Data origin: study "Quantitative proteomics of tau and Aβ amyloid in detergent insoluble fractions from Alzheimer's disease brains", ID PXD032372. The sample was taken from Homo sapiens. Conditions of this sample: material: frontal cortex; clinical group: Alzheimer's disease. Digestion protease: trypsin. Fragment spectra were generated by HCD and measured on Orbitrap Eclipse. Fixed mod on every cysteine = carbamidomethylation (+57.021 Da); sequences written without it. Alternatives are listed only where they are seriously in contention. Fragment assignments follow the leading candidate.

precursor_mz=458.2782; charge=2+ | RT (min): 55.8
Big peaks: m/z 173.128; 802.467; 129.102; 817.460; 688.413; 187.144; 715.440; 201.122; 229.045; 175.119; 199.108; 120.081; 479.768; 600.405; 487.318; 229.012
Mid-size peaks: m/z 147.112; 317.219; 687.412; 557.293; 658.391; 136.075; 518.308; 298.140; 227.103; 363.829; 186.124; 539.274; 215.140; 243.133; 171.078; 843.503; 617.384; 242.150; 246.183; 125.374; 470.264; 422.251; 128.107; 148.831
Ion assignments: 147.112 -> y1 +K, 246.183 -> y2 +V, 317.219 -> y3 +A, 487.318 -> y5 +GL, 600.405 -> y6 +L, 715.440 -> y7 +D, 802.467 -> y8 +S, 201.122 -> b2 +IS, 129.102 -> y1-H2O, 298.140 -> b3-H2O, 173.128 -> a2, 242.150 -> GLA internal
Peptide matches:
#1 ISDLGLAVK (0.99)
Modified residues: none
Chemical formula: C41H74N10O13
Calculated monoisotopic mass: 914.5437 Da
Explained intensity: 45%
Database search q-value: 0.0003
Source protein: G protein-coupled receptor kinase 5 (GRK5, P34947)
Protein positions: 327-335
Measured neutral mass: 914.542 Da